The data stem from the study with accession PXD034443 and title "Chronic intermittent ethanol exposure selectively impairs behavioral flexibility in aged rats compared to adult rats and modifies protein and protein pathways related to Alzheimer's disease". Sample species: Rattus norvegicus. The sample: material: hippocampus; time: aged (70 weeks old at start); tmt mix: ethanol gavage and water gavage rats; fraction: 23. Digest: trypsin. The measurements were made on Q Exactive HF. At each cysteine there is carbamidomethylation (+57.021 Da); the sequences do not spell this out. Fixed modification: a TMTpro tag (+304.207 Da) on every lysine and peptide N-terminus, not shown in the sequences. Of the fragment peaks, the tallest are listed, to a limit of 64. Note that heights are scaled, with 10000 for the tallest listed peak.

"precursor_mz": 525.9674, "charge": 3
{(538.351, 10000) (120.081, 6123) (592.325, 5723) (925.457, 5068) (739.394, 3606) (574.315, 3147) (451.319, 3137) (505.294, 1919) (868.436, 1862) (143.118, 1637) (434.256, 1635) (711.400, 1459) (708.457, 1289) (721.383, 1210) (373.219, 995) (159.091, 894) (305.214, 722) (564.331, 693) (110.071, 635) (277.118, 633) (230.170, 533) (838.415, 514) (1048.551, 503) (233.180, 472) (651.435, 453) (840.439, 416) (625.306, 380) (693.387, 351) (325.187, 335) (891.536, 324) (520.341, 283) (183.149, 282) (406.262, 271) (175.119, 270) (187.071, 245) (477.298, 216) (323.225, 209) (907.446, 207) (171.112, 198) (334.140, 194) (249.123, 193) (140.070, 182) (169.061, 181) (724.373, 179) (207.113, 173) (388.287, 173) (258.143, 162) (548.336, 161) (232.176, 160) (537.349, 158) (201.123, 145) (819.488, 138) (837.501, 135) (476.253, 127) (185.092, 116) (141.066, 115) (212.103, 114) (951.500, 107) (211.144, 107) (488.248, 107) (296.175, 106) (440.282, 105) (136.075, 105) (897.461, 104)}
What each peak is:
immonium F 120.081
internal GI-CO 143.118
internal EG-H2O 169.061
internal GI 171.112
internal EG 187.071
internal IS 201.123
internal FE-CO 249.123
internal GIS 258.143
internal FE 277.118
cleaved tag 305.214
internal FEG 334.140
a1 406.262
b1 434.256
y1 451.319
a2 477.298
b2 505.294
y2-H2O 520.341
y2 538.351
a3 564.331
b3-H2O 574.315
b3 592.325
y3 651.435
y4 708.457
a4 711.400
b4-H2O 721.383
b4 739.394
y5-H2O 819.488
y5 837.501
a5 840.439
b5 868.436
a6 897.461
b6-H2O 907.446
b6 925.457
Ranking:
- EASFEGISK, 99%
Mass error: +0.2 ppm
Bonds covered: 8 of 8
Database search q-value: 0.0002
Protein: Xaa-Pro dipeptidase (Pepd, Q5I0D7)
Protein positions: 160-168
Measured neutral mass: 1574.880 Da
Residues whose order the peaks leave open: none